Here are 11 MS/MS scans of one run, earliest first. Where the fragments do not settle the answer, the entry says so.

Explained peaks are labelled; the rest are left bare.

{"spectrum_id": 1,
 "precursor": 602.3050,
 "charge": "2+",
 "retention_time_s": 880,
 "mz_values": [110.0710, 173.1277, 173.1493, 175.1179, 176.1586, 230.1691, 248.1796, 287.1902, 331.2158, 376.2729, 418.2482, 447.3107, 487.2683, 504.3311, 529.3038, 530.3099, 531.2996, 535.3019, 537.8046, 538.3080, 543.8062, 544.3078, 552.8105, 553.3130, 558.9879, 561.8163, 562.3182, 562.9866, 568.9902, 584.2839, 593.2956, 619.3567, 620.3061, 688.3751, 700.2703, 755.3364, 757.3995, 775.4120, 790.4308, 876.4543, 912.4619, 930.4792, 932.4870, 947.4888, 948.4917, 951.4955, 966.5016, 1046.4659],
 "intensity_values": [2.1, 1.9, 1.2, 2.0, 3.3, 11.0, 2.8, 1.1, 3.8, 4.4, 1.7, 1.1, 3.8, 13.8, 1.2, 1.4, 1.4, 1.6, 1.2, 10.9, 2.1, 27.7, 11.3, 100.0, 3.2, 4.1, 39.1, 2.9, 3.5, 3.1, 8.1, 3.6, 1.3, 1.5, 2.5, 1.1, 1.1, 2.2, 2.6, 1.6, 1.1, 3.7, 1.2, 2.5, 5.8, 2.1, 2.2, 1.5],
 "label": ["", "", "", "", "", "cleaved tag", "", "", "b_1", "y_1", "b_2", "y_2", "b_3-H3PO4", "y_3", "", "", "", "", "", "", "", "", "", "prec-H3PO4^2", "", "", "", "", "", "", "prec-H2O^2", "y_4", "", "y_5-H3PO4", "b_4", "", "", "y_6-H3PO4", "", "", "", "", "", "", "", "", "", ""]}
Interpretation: (tmt)-TSS(ph)DGAK(tmt), very likely

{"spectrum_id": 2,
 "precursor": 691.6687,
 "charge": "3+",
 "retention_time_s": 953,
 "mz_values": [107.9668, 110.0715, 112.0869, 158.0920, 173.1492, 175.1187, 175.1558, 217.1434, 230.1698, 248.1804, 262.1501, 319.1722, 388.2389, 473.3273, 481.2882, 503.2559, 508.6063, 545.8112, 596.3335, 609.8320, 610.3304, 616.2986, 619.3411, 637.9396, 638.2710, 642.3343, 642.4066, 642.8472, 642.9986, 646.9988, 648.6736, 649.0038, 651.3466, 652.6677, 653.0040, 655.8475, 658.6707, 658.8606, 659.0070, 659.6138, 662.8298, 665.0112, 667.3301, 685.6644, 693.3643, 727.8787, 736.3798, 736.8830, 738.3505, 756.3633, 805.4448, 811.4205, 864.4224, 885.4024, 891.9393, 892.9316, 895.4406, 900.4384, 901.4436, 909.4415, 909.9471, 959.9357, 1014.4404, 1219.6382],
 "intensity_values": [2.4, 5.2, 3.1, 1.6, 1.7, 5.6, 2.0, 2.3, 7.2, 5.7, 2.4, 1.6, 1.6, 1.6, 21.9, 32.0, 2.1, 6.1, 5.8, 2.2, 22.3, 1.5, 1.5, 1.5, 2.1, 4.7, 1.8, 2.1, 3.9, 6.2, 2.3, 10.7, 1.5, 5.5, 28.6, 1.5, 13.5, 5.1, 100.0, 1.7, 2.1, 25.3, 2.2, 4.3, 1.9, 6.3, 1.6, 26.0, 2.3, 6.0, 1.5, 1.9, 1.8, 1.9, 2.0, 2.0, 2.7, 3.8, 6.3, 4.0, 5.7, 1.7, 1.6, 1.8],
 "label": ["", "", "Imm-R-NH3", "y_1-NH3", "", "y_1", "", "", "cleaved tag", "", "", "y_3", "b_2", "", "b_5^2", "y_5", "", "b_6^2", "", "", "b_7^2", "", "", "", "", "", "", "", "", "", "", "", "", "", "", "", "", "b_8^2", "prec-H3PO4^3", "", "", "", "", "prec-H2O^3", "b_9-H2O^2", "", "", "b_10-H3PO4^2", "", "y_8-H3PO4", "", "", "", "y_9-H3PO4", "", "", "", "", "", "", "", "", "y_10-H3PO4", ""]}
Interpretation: (tmt)-SATK(tmt)DEEPSS(ph)PSSGR, likely; else (tmt)-SATK(tmt)DEEPS(ph)SPSSGR, long shot
Positional isomers that this scan does not fully resolve.

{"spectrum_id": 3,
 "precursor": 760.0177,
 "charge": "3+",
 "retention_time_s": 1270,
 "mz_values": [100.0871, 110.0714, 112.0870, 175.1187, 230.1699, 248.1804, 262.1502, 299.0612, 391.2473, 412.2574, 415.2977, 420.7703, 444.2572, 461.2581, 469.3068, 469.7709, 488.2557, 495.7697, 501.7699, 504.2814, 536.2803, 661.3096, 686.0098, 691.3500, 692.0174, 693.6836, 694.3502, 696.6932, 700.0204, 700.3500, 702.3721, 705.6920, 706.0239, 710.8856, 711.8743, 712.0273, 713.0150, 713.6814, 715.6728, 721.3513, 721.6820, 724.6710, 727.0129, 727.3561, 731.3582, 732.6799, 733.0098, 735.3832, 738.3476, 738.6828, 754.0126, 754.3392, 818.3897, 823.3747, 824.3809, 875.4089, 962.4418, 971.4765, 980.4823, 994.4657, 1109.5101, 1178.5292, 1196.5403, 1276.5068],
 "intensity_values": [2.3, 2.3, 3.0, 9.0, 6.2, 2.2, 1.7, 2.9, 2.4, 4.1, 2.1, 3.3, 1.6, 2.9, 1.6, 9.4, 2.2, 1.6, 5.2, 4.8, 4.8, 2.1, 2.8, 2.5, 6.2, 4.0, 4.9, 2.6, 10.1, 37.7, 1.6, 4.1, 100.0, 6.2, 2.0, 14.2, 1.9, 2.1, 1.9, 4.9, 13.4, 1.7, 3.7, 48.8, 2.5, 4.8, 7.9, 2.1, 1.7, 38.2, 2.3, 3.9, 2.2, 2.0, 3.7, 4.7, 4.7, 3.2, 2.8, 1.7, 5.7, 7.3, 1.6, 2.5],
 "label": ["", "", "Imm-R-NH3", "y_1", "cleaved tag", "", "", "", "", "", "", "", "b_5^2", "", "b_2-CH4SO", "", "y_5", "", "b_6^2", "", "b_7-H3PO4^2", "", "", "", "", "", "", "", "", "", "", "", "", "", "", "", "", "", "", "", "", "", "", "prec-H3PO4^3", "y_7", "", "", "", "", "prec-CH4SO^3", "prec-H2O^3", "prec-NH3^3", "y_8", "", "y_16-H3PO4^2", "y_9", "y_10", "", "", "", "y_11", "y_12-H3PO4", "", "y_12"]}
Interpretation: (tmt)-M(ox)RPTRDS(ph)FSGSGWGAGQR, near certain

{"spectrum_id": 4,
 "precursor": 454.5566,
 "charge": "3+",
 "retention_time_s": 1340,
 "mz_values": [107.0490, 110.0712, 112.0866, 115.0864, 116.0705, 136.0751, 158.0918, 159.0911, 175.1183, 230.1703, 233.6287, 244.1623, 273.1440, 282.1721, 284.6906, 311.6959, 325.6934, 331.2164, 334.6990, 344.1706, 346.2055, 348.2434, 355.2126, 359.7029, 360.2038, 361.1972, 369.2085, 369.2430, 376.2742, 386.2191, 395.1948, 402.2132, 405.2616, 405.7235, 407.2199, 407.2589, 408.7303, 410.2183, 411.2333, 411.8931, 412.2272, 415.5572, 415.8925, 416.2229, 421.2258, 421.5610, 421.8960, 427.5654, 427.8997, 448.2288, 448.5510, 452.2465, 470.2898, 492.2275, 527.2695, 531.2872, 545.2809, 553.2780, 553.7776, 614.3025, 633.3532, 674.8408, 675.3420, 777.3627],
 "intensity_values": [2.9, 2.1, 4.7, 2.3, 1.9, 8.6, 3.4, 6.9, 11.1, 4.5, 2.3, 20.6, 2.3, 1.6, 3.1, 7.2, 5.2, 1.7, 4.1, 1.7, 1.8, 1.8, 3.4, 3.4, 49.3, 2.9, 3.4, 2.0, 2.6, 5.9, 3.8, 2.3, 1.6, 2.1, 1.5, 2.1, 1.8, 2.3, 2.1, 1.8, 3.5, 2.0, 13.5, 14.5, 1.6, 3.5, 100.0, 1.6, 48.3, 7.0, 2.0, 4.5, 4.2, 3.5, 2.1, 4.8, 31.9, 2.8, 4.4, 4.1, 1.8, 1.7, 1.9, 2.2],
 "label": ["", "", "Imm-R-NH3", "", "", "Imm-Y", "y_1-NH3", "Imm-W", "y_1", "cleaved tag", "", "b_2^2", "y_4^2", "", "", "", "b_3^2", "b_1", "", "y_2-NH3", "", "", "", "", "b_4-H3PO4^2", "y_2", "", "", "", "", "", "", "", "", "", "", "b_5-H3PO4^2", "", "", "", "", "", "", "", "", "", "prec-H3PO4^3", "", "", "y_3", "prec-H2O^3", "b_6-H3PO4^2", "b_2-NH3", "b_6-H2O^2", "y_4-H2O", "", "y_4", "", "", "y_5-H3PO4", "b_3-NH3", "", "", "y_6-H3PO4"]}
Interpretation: (tmt)-TRYS(ph)PSWR, near certain

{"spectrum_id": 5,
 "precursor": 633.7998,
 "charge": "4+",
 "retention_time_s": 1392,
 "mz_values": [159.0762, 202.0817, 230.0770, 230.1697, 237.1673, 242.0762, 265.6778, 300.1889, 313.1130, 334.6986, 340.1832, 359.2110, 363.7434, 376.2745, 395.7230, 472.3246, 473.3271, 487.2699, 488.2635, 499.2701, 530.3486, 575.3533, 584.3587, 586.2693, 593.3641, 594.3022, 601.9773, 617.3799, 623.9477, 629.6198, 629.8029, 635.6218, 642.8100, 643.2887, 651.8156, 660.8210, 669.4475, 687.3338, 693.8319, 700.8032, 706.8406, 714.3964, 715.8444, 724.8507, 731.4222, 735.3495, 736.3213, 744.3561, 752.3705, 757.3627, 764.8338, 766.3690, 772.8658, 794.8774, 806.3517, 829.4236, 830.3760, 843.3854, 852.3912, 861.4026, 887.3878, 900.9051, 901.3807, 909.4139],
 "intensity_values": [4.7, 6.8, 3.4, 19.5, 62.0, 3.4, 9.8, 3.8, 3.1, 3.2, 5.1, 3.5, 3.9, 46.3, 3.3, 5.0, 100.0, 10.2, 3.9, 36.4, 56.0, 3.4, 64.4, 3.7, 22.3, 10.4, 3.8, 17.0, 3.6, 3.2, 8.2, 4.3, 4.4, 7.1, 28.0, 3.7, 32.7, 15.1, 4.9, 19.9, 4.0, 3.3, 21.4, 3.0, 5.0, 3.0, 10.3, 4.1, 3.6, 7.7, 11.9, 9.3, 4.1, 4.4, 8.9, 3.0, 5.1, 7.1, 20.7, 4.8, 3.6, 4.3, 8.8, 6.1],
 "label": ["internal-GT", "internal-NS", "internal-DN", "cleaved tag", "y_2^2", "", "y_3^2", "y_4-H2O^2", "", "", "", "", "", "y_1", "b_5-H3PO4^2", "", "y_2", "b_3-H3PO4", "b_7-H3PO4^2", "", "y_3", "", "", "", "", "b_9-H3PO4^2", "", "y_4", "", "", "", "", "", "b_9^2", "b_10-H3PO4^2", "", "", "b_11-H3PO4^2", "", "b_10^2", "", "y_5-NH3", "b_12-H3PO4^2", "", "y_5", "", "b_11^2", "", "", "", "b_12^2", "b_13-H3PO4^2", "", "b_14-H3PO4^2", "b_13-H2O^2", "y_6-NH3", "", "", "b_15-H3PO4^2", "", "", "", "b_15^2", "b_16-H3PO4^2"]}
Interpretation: (tmt)-S(ph)TSFRQGPDDAGTGDNSGPK(tmt), toss-up; else (tmt)-STS(ph)FRQGPDDAGTGDNSGPK(tmt), long shot; else (tmt)-ST(ph)SFRQGPDDAGTGDNSGPK(tmt), long shot
Positional isomers that this scan does not fully resolve.

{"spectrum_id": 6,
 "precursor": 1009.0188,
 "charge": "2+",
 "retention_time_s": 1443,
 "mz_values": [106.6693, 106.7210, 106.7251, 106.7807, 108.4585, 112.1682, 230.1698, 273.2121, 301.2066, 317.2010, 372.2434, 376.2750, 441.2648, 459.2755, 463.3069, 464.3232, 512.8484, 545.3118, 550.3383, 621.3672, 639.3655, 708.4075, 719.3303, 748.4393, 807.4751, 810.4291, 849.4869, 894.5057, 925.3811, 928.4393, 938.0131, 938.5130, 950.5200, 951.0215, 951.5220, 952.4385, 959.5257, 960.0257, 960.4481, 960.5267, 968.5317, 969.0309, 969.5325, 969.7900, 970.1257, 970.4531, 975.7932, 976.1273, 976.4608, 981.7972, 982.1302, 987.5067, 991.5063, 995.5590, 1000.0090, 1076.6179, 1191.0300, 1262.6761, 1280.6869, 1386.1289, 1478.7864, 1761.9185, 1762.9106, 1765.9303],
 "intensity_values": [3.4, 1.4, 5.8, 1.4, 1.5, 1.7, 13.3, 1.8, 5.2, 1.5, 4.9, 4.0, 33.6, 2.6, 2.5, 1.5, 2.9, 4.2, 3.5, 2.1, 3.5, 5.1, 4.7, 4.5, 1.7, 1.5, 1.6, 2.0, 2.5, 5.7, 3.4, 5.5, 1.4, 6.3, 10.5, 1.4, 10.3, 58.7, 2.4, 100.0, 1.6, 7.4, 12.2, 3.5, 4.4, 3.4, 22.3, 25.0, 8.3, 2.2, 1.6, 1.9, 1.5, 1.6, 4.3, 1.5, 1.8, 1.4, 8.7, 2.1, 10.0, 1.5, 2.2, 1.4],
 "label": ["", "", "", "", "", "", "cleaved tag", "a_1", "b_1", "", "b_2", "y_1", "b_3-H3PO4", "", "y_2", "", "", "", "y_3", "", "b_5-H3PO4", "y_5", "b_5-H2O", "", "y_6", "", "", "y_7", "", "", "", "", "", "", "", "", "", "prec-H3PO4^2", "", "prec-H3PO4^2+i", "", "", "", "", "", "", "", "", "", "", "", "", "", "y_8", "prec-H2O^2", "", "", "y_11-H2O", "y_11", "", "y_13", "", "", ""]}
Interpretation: (tmt)-AAS(ph)PTPSTTSVSASSK(tmt), near certain

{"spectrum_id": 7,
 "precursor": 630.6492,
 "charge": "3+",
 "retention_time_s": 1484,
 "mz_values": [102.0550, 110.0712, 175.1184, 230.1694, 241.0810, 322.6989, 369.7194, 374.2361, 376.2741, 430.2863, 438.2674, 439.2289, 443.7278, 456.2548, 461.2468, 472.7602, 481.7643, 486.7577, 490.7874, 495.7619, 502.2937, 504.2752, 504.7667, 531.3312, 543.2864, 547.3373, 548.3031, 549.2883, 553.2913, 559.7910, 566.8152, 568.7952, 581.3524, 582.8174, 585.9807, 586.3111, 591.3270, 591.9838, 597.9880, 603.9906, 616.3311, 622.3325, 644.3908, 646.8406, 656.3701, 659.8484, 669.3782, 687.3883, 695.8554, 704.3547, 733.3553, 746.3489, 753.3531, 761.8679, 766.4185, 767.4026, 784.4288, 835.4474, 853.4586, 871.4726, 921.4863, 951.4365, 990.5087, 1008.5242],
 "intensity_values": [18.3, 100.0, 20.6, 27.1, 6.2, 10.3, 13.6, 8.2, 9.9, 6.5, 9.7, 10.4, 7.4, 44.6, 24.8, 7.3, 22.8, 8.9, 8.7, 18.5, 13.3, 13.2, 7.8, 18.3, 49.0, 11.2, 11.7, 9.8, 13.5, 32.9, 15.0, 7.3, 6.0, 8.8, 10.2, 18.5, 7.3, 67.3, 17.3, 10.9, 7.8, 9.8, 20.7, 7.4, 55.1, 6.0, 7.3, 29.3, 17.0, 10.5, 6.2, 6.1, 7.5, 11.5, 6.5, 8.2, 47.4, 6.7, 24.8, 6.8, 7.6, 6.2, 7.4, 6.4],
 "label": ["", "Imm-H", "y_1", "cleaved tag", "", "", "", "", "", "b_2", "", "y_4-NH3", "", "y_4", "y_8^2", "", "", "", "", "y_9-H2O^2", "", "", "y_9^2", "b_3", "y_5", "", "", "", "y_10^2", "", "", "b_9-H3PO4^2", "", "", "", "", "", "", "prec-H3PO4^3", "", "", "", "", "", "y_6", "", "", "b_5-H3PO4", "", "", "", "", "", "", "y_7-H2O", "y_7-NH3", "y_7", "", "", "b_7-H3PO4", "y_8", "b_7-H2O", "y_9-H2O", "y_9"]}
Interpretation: (tmt)-SLTSS(ph)PSHQLSPPSR, likely; else (tmt)-SLTS(ph)SPSHQLSPPSR, long shot
Positional isomers that this scan does not fully resolve.

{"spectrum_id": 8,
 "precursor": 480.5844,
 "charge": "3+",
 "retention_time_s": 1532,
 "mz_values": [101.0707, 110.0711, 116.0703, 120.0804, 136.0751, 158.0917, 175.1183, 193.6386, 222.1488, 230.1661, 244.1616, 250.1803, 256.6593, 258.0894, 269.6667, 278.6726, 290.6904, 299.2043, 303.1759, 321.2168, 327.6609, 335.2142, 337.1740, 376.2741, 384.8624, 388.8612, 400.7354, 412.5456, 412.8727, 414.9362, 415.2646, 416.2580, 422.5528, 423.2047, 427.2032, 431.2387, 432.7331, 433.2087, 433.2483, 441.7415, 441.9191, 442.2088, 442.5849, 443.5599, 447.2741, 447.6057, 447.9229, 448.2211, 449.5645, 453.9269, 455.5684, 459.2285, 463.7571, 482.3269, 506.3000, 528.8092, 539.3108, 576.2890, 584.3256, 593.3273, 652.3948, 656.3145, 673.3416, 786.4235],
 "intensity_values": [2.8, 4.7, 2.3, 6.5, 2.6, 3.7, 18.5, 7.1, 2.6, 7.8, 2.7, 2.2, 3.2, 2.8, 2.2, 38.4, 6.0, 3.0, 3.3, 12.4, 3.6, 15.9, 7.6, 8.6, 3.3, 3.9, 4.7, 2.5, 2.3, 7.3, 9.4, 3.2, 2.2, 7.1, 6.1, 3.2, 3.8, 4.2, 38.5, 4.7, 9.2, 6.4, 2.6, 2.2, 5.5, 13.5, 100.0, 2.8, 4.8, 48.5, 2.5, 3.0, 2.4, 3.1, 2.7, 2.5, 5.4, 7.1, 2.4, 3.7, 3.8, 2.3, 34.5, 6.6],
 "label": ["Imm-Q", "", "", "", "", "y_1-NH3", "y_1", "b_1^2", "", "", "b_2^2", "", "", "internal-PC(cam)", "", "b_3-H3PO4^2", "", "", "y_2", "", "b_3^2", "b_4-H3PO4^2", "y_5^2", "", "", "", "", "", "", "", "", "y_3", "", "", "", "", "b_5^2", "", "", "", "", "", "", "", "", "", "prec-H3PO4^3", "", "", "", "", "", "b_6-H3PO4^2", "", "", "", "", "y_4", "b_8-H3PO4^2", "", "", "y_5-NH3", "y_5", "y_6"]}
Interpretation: (tmt)-RTS(ph)LPC(cam)LQR, very likely

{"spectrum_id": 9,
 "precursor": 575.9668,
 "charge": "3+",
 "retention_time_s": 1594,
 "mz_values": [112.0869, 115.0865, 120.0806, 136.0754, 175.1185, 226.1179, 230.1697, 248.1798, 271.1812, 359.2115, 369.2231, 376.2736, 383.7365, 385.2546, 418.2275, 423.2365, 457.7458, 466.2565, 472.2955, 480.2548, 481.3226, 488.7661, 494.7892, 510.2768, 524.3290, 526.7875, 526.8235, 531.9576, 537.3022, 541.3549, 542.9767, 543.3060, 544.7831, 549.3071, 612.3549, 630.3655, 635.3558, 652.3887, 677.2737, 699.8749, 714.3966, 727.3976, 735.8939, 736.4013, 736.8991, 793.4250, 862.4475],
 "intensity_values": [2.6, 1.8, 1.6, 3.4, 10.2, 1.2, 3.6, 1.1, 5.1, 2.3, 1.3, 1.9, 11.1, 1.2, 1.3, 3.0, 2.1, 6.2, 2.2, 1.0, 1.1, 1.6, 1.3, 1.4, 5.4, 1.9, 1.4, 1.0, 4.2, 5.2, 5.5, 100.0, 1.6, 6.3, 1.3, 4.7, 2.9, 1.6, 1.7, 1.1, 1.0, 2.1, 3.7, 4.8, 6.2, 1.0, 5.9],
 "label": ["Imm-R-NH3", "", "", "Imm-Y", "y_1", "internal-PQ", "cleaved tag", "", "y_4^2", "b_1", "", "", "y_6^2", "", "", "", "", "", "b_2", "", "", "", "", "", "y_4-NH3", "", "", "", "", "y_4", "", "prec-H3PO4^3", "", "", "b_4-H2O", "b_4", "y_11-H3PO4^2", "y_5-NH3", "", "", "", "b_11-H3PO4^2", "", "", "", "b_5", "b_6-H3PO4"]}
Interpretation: (tmt)-EIASYS(ph)PQPIRR, near certain

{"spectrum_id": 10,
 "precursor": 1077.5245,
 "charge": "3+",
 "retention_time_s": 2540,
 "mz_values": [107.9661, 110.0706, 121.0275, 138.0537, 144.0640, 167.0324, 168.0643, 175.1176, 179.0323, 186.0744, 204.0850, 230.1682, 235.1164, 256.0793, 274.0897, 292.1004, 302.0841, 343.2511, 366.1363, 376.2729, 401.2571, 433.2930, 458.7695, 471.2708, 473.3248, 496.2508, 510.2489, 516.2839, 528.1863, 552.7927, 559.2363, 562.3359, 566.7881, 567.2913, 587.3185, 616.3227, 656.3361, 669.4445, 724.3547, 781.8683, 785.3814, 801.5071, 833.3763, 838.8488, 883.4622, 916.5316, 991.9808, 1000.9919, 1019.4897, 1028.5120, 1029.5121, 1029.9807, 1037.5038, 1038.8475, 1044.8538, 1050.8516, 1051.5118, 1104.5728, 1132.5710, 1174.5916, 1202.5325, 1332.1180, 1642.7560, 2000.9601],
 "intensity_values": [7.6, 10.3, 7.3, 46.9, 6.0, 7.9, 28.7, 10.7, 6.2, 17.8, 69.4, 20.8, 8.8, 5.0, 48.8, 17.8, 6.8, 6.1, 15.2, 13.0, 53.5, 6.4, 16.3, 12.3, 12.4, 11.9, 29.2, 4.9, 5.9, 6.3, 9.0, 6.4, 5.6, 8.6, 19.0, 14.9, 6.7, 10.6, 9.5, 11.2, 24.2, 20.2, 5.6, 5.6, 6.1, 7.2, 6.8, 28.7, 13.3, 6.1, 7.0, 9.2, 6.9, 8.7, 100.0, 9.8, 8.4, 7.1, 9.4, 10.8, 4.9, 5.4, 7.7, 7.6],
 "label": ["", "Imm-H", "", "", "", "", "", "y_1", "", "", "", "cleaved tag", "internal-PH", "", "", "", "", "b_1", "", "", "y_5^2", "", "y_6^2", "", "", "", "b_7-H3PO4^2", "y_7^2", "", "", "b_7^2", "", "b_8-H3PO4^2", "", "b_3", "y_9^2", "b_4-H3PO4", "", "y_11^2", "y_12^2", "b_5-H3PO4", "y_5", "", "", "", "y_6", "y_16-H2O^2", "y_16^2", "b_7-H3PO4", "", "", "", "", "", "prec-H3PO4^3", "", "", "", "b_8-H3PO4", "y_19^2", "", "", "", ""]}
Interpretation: (tmt)-IEDS(ph)EPHIPLIDDTDAEDDAPTK(tmt)R, near certain

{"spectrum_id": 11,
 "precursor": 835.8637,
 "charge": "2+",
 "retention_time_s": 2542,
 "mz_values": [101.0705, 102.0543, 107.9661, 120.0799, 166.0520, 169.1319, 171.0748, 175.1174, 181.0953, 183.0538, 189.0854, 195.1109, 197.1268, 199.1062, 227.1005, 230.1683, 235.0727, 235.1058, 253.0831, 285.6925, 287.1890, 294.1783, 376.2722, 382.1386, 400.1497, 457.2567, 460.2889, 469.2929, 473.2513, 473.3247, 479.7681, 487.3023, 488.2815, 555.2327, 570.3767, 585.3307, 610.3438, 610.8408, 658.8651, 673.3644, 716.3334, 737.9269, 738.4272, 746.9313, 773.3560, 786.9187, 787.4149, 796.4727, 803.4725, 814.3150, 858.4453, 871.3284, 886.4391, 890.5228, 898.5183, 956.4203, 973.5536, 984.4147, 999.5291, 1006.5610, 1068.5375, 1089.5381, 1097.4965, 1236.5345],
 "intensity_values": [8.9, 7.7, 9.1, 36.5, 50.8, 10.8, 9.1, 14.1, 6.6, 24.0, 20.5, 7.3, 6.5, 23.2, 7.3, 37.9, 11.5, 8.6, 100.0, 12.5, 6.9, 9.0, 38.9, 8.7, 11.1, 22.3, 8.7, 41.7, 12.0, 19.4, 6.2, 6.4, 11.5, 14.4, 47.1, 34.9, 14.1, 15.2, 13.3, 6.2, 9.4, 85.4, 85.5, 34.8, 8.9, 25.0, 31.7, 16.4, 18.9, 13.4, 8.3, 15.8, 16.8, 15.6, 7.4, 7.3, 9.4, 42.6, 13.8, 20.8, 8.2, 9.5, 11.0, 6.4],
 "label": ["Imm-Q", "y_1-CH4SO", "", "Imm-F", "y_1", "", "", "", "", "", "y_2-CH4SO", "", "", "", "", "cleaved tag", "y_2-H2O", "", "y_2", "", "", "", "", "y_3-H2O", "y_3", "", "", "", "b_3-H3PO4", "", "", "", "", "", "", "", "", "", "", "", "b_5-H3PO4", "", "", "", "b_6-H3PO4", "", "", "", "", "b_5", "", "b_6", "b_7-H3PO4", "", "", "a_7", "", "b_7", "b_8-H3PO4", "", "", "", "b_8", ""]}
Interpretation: (tmt)-SSS(ph)QDGIISSFSM(ox), toss-up; else (tmt)-SS(ph)SQDGIISSFSM(ox), toss-up
Positional isomers that this scan does not fully resolve.

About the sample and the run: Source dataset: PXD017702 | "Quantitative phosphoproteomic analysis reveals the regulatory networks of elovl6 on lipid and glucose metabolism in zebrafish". Source species: Danio rerio. Proteolysis: trypsin. The spectra come from Q Exactive Plus, and fragmentation was by HCD.